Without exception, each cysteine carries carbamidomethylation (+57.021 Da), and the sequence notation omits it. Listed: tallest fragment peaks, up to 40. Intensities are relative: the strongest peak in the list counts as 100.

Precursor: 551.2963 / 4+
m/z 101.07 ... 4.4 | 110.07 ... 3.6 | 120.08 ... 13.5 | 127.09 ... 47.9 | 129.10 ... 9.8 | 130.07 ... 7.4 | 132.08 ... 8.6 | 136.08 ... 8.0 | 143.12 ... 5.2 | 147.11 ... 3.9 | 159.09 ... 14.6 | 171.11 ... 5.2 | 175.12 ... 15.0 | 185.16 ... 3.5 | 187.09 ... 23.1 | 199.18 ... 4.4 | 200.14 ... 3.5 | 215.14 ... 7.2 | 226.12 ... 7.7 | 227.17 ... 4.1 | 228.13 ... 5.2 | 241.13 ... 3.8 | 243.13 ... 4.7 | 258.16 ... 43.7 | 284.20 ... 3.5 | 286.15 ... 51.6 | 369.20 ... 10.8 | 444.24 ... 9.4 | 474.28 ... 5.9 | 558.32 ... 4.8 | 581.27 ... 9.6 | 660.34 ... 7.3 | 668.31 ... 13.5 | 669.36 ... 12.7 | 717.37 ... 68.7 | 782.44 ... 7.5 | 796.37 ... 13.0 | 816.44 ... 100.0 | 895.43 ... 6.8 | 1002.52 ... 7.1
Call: KVTDPQLLELGLVQSPDGHR (confidence 0.90)
Modified residues: none
Theoretical neutral mass: 2201.1804 Da
Explained intensity: 17%
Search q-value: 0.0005
Organism: Homo sapiens
Matched peaks:
175.12 → y1+
369.20 → y3+
581.27 → y5+
668.31 → y6+
796.37 → y7+
444.24 → b4+
669.36 → b6+
782.44 → b7+
101.07 → imm. Q
110.07 → imm. H

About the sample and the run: The study covers Mycobacterium tuberculosis and Homo sapiens. Experimental condition: extract: FASP tryptic digest. Proteolysis: trypsin. Instrument: Q Exactive, HCD.